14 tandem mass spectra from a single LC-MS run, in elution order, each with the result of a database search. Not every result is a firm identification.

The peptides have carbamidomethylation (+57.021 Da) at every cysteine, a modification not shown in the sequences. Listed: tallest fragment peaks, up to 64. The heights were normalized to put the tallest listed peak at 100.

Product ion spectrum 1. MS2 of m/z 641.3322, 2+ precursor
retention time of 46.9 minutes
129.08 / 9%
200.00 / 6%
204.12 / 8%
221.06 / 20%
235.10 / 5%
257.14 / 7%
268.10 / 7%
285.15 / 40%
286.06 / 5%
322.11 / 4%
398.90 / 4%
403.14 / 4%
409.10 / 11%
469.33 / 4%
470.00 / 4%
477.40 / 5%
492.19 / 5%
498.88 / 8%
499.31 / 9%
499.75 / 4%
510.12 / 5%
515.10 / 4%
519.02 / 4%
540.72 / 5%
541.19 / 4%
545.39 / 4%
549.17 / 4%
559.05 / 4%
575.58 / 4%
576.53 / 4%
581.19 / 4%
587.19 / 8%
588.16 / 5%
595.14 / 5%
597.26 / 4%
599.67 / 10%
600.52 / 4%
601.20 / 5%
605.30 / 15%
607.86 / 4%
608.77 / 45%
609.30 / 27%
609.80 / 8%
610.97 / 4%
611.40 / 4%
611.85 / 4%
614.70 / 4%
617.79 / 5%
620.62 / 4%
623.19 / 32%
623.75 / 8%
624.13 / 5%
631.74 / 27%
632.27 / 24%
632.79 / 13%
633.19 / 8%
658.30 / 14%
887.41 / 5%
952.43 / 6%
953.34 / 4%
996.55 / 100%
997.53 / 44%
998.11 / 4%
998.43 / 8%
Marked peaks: 257.14 (a2), 285.15 (b2), 492.19 (b4-H2O), 510.12 (b4), 545.39 (y4), 605.30 (b5-H2O), 623.19 (b5), 631.74 (parent-H2O^2+), 658.30 (y5), 996.55 (y8), 997.53 (y8 iso1)
Suggested sequence: M[+15.9949]HPQIIQQNR picked at isotope +1 (0.40)

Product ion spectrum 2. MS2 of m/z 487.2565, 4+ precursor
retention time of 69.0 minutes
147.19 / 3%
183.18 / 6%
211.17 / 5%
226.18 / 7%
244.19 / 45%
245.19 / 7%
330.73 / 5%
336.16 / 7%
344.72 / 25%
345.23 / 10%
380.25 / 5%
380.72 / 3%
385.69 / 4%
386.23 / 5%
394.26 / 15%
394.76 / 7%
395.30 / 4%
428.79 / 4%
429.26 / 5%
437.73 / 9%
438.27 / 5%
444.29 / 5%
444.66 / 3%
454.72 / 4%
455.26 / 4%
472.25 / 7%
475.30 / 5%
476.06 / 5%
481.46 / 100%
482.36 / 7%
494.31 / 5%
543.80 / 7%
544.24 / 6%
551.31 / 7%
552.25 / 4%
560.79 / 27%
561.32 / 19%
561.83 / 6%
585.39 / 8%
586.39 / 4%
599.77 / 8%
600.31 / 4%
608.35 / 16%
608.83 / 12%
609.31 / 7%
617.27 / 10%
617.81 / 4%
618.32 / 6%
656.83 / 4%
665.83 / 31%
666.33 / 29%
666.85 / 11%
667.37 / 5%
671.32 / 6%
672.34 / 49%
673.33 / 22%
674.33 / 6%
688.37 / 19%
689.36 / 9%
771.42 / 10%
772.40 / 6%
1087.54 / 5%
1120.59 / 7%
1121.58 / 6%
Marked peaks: 147.19 (y1), 244.19 (b4^2+), 494.31 (b9^2+), 543.80 (b10^2+), 617.27 (y11^2+), 771.42 (b7), 772.40 (b7 iso1)
Suggested sequence: TKEQNLGSQ[+0.9840]VQTLELEK (0.40) or TKEQN[+0.9840]LGSQVQTLELEK (0.40) or TKEQ[+0.9840]NLGSQVQTLELEK (0.10)

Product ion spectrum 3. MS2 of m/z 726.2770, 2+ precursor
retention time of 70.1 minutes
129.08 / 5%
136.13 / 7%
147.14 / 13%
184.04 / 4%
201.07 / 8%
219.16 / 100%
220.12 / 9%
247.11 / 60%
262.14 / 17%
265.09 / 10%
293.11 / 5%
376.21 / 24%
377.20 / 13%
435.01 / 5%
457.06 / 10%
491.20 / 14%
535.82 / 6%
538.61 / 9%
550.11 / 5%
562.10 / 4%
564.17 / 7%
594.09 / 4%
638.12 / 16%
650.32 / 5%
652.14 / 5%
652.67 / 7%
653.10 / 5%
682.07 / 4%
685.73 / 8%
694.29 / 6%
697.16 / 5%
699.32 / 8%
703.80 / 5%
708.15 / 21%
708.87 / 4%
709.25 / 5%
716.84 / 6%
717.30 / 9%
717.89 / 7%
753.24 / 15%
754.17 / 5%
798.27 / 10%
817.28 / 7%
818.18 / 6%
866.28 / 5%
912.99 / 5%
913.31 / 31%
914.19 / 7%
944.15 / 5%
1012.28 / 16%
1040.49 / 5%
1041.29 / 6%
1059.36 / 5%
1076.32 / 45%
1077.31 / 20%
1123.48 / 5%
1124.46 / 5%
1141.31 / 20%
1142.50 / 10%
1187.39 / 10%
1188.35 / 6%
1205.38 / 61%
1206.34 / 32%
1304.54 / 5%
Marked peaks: 129.08 (y1-H2O), 136.13 (Y immonium), 147.14 (y1), 219.16 (a2), 247.11 (b2), 262.14 (y2), 376.21 (b3), 377.20 (y3), 457.06 (y7^2+), 491.20 (y4), 538.61 (y8^2+), 638.12 (y5), 652.67 (y10^2+), 699.32 (b5), 717.30 (parent-H2O^2+), 753.24 (y6), 754.17 (y6 iso1), 913.31 (y7), 914.19 (y7 iso1), 1059.36 (y8-NH3), 1076.32 (y8), 1077.31 (y8 iso1), 1187.39 (y9-H2O), 1205.38 (y9), 1206.34 (y9 iso1), 1304.54 (y10)
Suggested sequence: FVEYCDM[+15.9949]NN[+0.9840]DK (0.90) or FVEYCDM[+15.9949]N[+0.9840]NDK (0.05)
PTMs: oxidation on M7 and deamidation on N9; Molecular formula: C60H86N14O24S2; Calculated monoisotopic mass: 1450.5381 Da; Residues the ladder does not order: none

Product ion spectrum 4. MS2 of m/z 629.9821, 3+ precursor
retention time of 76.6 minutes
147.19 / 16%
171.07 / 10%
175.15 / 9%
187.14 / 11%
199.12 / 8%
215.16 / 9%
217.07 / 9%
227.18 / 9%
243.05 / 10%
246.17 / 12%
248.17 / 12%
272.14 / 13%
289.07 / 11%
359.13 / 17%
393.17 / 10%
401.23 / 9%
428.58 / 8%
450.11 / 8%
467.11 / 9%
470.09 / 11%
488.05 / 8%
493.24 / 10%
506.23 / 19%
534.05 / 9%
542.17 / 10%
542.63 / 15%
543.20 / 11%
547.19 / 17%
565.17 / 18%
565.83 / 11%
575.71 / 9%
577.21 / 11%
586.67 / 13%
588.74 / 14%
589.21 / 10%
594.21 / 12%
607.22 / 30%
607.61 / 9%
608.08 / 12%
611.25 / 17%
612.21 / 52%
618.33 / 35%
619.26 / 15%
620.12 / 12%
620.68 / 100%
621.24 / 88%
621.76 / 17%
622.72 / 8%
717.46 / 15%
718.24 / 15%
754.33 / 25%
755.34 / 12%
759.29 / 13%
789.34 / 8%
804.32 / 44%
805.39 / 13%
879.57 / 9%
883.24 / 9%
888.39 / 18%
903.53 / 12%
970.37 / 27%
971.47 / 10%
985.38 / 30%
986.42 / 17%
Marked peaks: 147.19 (y1), 199.12 (b2-H2O), 217.07 (b2), 248.17 (y2), 359.13 (y3-H2O or y7^2+), 470.09 (b4-H2O), 488.05 (b4), 493.24 (b9^2+), 542.63 (b10^2+), 547.19 (y5), 618.33 (y6), 619.26 (y6 iso1), 717.46 (y7), 759.29 (b7), 804.32 (y8), 805.39 (y8 iso1), 903.53 (y9), 985.38 (b9), 986.42 (b9 iso1)
Suggested sequence: SEDRPSSPQ[+0.9840]VSVAAVETK (0.98)
PTMs: deamidation on Q9; Molecular formula: C78H130N22O32; Calculated monoisotopic mass: 1886.9222 Da; Residues the ladder does not order: S1-E2, D3-R4, P5-S7, P8-Q9, A14-E16

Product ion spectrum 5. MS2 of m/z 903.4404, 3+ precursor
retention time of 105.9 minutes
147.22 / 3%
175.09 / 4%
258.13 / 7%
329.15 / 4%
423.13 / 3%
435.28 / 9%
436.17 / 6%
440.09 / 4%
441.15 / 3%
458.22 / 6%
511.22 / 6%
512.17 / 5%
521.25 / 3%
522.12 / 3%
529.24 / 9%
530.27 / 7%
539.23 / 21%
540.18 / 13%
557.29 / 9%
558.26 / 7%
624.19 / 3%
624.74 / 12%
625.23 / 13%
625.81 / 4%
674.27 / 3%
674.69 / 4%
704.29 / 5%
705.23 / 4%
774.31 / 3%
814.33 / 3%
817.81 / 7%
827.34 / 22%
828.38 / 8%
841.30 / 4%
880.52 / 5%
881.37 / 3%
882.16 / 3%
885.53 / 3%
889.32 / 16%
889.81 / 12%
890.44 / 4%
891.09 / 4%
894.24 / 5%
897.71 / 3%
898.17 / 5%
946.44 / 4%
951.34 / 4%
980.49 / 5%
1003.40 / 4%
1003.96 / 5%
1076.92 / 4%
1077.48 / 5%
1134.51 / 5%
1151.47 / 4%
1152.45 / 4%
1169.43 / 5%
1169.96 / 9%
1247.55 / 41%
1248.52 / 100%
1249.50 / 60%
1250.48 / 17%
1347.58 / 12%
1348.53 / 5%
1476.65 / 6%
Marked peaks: 175.09 (y1), 258.13 (b3), 539.23 (b6-NH3 or y11^2+), 625.23 (y13^2+), 827.34 (y9), 828.38 (y9 iso1), 889.32 (y19^2+), 946.44 (y20^2+), 1003.40 (y21^2+), 1076.92 (y22^2+), 1077.48 (y11), 1134.51 (y12), 1169.96 (y24^2+)
Suggested sequence: SGLLGQM[+15.9949]NNPSTSGVN[+0.9840]GHLPGDALAAGR (0.85)
PTMs: oxidation on M7 and deamidation on N16; Molecular formula: C111H182N36O41S; Calculated monoisotopic mass: 2707.2984 Da; Residues the ladder does not order: S1-L3, G5-Q6, P10-V15, H18-L19, P20-G27

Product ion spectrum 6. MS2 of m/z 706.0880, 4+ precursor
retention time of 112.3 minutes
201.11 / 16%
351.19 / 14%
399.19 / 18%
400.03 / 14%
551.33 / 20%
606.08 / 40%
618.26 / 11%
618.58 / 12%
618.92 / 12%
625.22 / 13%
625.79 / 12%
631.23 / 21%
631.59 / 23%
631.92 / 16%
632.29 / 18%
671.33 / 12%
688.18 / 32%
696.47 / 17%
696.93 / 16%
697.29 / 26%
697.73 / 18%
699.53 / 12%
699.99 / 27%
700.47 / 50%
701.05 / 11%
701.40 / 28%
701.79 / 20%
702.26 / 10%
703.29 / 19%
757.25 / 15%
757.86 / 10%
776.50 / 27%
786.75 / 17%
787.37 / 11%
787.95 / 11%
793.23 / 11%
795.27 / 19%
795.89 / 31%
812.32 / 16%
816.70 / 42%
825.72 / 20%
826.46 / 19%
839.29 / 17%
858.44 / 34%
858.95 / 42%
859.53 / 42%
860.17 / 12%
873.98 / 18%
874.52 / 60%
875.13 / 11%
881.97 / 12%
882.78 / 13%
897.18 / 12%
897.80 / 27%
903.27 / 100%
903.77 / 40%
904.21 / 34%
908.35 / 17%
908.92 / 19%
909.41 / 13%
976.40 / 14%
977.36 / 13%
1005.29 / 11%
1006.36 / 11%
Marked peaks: 201.11 (b2), 606.08 (y15^3+), 625.22 (y5), 795.89 (y13^2+), 839.29 (y7), 874.52 (y21^3+), 903.27 (y22^3+), 908.35 (y15^2+), 976.40 (y8), 1005.29 (b8)
Suggested sequence: ISM[+15.9949]FCHVNPEQVICIHDVSSIYR picked at isotope +1 (0.95)
PTMs: oxidation on M3; Molecular formula: C122H190N34O37S3; Calculated monoisotopic mass: 2819.3193 Da; Residues the ladder does not order: M3-N8, P9-E10, Q11-I15, D17-V18, S19-R23

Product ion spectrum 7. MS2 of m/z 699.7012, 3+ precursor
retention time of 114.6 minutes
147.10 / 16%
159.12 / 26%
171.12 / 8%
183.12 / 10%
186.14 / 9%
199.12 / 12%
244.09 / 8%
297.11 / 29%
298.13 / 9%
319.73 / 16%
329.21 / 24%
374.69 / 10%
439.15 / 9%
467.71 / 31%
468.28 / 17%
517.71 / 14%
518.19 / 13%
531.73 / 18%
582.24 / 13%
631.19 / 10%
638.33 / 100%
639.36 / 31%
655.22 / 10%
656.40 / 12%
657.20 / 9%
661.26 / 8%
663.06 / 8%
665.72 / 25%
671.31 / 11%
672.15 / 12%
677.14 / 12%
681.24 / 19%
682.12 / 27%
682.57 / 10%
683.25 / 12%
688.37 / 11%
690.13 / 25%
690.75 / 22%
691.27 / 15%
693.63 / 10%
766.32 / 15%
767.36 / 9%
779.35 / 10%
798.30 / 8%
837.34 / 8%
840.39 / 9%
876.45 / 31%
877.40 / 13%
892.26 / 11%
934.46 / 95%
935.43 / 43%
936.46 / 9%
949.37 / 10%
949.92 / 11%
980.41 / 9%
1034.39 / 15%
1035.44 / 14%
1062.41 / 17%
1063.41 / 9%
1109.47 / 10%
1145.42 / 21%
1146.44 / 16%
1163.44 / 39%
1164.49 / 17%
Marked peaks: 159.12 (W immonium), 183.12 (a2), 319.73 (y6^2+), 329.21 (y3), 467.71 (y9^2+), 518.19 (y10^2+), 531.73 (b9^2+), 582.24 (b10^2+), 631.19 (b11^2+), 638.33 (y6), 639.36 (y6 iso1), 693.63 (parent-H2O^3+), 766.32 (y7), 767.36 (y7 iso1), 779.35 (b14^2+), 837.34 (y8), 876.45 (b8), 877.40 (b8 iso1), 934.46 (y9), 935.43 (y9 iso1), 1062.41 (b9), 1063.41 (b9 iso1), 1163.44 (b10), 1164.49 (b10 iso1)
Suggested sequence: PIDHDLANWTPAQPLVPGR (0.99)
PTMs: none; Molecular formula: C95H145N27O27; Calculated monoisotopic mass: 2096.0803 Da; Residues the ladder does not order: P1-N8, L15-V16, P17-R19

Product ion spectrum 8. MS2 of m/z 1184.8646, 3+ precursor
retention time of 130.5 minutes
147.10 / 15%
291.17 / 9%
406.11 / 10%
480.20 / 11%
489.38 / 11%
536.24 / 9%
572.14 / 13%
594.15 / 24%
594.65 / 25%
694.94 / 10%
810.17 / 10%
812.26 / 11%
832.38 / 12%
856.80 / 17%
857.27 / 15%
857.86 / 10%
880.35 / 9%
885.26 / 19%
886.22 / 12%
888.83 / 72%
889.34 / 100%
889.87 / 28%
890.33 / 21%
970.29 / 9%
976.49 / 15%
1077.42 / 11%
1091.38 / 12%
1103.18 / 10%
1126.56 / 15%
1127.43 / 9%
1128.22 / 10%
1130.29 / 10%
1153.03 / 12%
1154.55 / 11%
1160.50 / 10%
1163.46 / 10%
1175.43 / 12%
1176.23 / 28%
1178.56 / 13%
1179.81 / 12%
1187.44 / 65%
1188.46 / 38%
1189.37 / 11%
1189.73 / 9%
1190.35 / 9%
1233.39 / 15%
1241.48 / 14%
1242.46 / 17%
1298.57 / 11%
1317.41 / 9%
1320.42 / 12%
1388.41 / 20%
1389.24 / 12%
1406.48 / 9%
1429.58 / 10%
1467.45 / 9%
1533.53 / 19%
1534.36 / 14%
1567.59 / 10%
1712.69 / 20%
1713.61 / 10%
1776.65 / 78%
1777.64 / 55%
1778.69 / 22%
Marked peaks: 147.10 (y1), 291.17 (y3), 832.38 (y10), 880.35 (y20^2+), 889.34 (y11), 970.29 (b8), 976.49 (y12), 1160.50 (a10), 1178.56 (parent-H2O^3+), 1187.44 (y15), 1298.57 (y16-H2O), 1429.58 (y17), 1533.53 (b13), 1534.36 (b13 iso1), 1567.59 (b30^2+), 1776.65 (b15-NH3), 1777.64 (b15-NH3 iso1)
Suggested sequence: LIPLDEECAM[+15.9949]DETPYVETLEPGGSGGSPDGAGGSK picked at isotope +1 (0.90)
PTMs: oxidation on M10; Molecular formula: C148H231N37O60S2; Calculated monoisotopic mass: 3550.5603 Da; Residues the ladder does not order: L1-C8, A9-T13, P14-Y15, V16-T18, L19-E20, P21-G23, G26-G30, A31-G32, G33-S34

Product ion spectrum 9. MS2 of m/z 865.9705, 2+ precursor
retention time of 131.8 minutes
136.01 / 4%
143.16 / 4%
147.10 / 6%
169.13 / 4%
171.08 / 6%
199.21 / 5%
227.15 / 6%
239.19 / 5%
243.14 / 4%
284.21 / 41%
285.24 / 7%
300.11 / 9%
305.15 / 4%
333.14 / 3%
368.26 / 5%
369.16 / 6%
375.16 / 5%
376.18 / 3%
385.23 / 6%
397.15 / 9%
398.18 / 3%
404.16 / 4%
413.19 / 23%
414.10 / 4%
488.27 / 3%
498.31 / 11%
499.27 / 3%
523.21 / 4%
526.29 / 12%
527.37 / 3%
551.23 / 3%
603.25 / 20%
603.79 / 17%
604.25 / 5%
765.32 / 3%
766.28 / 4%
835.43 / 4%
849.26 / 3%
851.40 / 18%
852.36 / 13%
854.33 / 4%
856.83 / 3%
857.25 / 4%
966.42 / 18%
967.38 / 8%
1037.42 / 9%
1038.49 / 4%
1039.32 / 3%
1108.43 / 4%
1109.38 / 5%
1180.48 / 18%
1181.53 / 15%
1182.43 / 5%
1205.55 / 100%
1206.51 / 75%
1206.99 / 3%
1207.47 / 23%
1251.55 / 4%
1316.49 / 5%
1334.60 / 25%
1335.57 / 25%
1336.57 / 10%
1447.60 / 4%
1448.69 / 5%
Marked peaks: 136.01 (Y immonium), 143.16 (a2), 171.08 (b2), 284.21 (b3), 369.16 (a4), 375.16 (y3), 397.15 (b4), 398.18 (b4 iso1), 488.27 (y4), 498.31 (a5), 526.29 (b5), 527.37 (b5 iso1), 603.25 (y11^2+), 765.32 (b8), 851.40 (y7), 966.42 (y8), 1037.42 (y9), 1038.49 (y9 iso1), 1108.43 (y10), 1205.55 (y11), 1206.51 (y11 iso1), 1316.49 (y12-H2O), 1334.60 (y12), 1335.57 (y12 iso1), 1447.60 (y13)
Suggested sequence: GLLIEPAAN[+0.9840]SYLLAER (0.90)
PTMs: deamidation on N9; Molecular formula: C78H127N19O25; Calculated monoisotopic mass: 1729.9251 Da; Residues the ladder does not order: G1-L2, S10-L12, A14-R16

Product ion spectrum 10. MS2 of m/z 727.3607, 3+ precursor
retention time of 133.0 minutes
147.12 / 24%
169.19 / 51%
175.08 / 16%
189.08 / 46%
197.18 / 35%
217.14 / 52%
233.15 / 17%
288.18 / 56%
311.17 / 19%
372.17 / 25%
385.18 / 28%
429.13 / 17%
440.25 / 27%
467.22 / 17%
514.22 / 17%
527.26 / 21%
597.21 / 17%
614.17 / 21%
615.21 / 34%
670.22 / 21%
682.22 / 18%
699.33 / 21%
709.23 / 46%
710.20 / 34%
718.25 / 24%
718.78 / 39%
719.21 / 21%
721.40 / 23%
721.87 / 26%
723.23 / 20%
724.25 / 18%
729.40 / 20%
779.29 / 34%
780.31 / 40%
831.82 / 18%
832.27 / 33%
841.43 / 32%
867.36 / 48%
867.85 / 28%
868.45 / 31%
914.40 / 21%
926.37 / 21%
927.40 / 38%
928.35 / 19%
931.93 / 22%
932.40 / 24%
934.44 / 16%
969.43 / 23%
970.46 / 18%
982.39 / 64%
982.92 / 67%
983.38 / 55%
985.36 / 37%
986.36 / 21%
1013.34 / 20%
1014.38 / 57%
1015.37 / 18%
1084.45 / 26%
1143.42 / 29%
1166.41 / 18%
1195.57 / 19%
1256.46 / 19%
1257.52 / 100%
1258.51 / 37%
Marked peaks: 147.12 (y1), 189.08 (a2), 217.14 (b2), 429.13 (b4-H2O), 718.25 (b7), 721.40 (parent-H2O^3+), 832.27 (y14^2+), 867.36 (y15^2+), 914.40 (y7), 932.40 (y16^2+), 982.92 (y17^2+), 985.36 (y8), 986.36 (y8 iso1), 1084.45 (y9), 1195.57 (b11)
Suggested sequence: SETEASLQHLVAW[+3.9949]FQSSQK (0.90)
PTMs: oxidation to kynurenine on W13; Molecular formula: C95H146N26O33; Calculated monoisotopic mass: 2179.0546 Da; Residues the ladder does not order: S1-E2, S6-L7, Q8-L10, W13-Q18

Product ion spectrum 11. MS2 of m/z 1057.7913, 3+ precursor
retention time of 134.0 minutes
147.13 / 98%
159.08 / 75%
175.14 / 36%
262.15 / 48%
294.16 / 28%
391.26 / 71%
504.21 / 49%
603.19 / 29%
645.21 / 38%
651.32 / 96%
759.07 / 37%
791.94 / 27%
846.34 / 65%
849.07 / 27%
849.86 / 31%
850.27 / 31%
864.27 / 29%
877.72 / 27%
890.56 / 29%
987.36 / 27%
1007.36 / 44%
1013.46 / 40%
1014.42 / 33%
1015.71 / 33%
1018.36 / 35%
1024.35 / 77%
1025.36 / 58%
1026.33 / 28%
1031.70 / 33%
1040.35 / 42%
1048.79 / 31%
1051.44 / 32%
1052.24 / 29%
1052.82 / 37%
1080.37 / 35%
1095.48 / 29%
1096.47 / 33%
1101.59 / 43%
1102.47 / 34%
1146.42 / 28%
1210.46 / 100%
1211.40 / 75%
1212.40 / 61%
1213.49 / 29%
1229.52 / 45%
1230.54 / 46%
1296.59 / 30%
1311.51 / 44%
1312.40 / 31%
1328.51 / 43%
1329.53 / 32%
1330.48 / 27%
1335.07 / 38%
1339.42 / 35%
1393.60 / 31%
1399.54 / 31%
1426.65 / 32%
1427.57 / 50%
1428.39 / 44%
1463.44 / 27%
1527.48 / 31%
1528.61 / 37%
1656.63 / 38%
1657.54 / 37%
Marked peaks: 159.08 (W immonium), 175.14 (y1), 262.15 (y2), 391.26 (y3), 504.21 (y4), 645.21 (b5), 651.32 (y5), 864.27 (y7), 987.36 (b8), 1024.35 (y8), 1025.36 (y8 iso1), 1210.46 (y10), 1230.54 (b10), 1339.42 (y11), 1426.65 (y12), 1527.48 (y13), 1528.61 (y13 iso1), 1656.63 (y14), 1657.54 (y14 iso1)
Suggested sequence: WCQGIN[+0.9840]NLQDVWETSEGECNVM[+15.9949]LESR (0.35) or WCQGINN[+0.9840]LQDVWETSEGECNVM[+15.9949]LESR (0.30) or WCQGINNLQDVWETSEGECNVM[+15.9949]LESR picked at isotope +1 (0.20)

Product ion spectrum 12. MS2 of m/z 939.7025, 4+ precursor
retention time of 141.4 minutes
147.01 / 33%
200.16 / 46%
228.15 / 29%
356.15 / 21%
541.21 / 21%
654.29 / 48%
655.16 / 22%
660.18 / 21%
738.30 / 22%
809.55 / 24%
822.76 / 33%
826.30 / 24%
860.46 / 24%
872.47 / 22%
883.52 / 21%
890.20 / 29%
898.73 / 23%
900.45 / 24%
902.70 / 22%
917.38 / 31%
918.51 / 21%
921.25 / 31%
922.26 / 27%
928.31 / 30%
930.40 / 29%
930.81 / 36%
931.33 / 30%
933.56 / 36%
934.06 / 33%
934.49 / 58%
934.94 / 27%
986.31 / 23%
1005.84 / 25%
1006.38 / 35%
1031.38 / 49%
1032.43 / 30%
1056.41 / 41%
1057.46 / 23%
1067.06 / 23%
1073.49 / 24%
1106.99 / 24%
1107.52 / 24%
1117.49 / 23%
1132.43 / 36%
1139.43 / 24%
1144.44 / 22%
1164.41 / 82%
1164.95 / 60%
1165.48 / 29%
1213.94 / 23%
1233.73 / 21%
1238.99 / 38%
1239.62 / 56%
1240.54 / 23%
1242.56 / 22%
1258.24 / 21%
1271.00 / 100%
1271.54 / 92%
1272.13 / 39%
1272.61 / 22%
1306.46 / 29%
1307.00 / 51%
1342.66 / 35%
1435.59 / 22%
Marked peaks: 147.01 (y1), 200.16 (a2), 228.15 (b2), 356.15 (b3), 541.21 (b5), 654.29 (b6), 655.16 (b6 iso1), 738.30 (b7-NH3 or y18^3+), 822.76 (b16^2+), 917.38 (b18^2+), 1006.38 (y16^2+), 1031.38 (b9), 1032.43 (b9 iso1), 1056.41 (y17^2+), 1106.99 (y18^2+), 1144.44 (b10), 1164.41 (y19^2+), 1213.94 (y20^2+), 1233.73 (y21-H2O^2+), 1242.56 (y21^2+), 1271.00 (y22^2+), 1307.00 (y23^2+)
Suggested sequence: NIQANITEM[+15.9949]LAGGVDTTSMTLQWNLYEM[+31.9898]AHNLK (0.20) or NIQANITEM[+15.9949]LAGGVDTTSM[+31.9898]TLQWNLYEMAHNLK (0.10) or NIQANITEM[+15.9949]LAGGVDTTSMTLQW[+31.9898]NLYEMAHNLK (0.05)

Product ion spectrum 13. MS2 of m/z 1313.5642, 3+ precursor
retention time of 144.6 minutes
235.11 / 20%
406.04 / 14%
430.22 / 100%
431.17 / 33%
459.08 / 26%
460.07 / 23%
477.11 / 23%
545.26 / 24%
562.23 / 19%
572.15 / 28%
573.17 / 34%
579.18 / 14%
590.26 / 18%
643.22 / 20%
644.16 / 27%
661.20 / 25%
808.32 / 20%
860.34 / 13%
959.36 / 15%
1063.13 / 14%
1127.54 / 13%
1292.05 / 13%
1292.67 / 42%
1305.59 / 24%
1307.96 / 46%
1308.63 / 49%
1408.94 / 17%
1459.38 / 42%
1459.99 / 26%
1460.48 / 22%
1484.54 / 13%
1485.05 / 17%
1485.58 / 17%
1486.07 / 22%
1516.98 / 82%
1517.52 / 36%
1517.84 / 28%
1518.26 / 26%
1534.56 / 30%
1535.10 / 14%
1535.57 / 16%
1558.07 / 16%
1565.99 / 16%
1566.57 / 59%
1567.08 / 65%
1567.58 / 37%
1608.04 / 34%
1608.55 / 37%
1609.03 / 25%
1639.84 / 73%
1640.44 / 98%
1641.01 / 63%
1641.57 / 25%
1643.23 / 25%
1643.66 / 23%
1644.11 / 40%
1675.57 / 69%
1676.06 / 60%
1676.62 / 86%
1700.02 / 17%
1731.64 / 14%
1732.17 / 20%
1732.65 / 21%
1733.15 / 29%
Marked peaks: 235.11 (b2), 406.04 (b4), 430.22 (y4), 431.17 (y4 iso1), 459.08 (b5-H2O), 477.11 (b5), 545.26 (y5), 562.23 (a6 or b11^2+), 573.17 (b6-NH3), 590.26 (b6), 643.22 (b7-H2O), 644.16 (b7-NH3), 661.20 (b7), 808.32 (b8), 860.34 (y7), 959.36 (y8), 1127.54 (y19^2+), 1408.94 (y24^2+), 1459.38 (y25^2+), 1485.58 (b14), 1516.98 (y26^2+), 1566.57 (y27^2+), 1639.84 (y28^2+), 1675.57 (y29^2+), 1732.17 (y30^2+)
Suggested sequence: SM[+15.9949]NGALAFVDTSDCTVMNIAEHYM[+31.9898]ASDVEWDPTGR (0.25) or SM[+15.9949]NGALAFVDTSDCTVM[+31.9898]NIAEHYMASDVEWDPTGR (0.10)

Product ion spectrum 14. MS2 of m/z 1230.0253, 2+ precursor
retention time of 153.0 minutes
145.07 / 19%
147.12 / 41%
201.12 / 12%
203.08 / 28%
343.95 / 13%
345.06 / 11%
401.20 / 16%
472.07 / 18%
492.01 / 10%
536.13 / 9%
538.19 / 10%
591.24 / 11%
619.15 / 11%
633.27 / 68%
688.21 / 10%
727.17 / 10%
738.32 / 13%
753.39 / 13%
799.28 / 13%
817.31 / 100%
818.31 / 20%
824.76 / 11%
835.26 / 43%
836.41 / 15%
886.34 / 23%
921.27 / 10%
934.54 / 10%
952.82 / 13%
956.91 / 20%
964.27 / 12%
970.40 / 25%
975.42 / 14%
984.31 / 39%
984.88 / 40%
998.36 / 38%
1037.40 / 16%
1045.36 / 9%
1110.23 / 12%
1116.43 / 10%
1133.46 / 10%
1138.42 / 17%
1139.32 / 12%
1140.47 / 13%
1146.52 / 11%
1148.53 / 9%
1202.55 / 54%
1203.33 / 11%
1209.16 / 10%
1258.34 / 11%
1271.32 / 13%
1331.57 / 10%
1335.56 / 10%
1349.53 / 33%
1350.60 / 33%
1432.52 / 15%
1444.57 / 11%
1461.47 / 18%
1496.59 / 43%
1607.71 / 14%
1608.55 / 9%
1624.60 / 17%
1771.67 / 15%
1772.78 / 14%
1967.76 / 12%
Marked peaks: 147.12 (y1), 203.08 (b2), 492.01 (b4), 688.21 (b6), 817.31 (y6-H2O or b7-H2O), 835.26 (y6), 836.41 (y6 iso1), 886.34 (y13^2+), 975.42 (y15-H2O^2+), 984.88 (y15^2+), 998.36 (y7), 1110.23 (b9), 1202.55 (y9), 1331.57 (y10-H2O), 1349.53 (y10), 1350.60 (y10 iso1), 1461.47 (b12), 1496.59 (y11), 1624.60 (b13 or y12), 1771.67 (y13), 1772.78 (y13 iso1), 1967.76 (y15)
Suggested sequence: DSCEPVM[+15.9949]QFFGFYWPEM[+31.9898]LK (0.50) or DSCEPVM[+15.9949]QFFGFYW[+31.9898]PEMLK (0.40)

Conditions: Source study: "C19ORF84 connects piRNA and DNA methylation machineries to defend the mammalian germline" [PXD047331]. This sample is of Mus musculus origin. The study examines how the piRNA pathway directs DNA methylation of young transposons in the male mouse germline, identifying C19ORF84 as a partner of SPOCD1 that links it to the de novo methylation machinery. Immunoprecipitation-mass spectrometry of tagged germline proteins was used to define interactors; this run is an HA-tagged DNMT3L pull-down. Proteins were proteolysed with trypsin. The instrument in this experiment was Orbitrap Fusion Lumos; ions were fragmented by HCD. MS2 resolution: low (0.5 m/z tolerance).